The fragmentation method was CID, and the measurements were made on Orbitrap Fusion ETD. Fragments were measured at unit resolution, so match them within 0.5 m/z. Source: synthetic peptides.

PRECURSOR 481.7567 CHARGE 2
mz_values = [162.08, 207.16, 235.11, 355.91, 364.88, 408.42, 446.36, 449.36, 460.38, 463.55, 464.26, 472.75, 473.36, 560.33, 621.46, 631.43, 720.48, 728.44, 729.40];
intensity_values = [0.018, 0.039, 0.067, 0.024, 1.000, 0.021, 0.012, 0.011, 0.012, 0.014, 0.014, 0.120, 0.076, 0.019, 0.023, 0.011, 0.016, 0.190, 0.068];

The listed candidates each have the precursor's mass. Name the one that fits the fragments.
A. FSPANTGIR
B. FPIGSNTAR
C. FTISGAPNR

A.

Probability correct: 99%
Assigned peaks:
* 728.44 = y7
* 364.88 = y7 2+
* 408.42 = y8 2+
* 235.11 = b2
* 355.91 = y7-H2O 2+
* 207.16 = a2
* 472.75 = p-H2O 2+
* 729.40 = y7 iso1